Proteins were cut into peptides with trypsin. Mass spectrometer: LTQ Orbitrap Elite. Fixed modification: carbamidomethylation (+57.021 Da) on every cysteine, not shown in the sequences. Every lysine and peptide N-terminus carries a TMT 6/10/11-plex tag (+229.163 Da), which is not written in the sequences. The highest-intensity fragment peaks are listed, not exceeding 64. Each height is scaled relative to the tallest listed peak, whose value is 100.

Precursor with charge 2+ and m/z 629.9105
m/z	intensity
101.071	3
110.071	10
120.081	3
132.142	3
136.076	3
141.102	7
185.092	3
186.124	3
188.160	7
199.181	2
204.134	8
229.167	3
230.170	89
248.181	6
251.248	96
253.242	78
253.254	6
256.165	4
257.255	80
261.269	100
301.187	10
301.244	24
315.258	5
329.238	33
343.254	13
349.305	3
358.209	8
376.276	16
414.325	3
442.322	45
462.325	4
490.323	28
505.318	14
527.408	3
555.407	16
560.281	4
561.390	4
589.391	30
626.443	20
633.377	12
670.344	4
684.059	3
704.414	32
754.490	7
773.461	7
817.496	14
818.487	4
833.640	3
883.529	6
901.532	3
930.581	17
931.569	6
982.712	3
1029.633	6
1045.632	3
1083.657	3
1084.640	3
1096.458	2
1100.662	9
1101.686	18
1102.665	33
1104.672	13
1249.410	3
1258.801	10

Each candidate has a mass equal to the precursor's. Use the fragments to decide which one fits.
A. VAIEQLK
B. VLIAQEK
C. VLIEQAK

The answer is B, VLIAQEK. Count of matched b and y ions: 4 for A, 10 for B and 8 for C.

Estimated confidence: almost certain, 99%
Identified fragments: {"imm. Q": 101.071, "cleaved tag": 230.170, "a1": 301.244, "b1": 329.238, "y1": 376.276, "a2": 414.325, "b2": 442.322, "y2": 505.318, "a3": 527.408, "b3": 555.407, "b4": 626.443, "y3": 633.377, "y4": 704.414, "y5": 817.496, "y6": 930.581}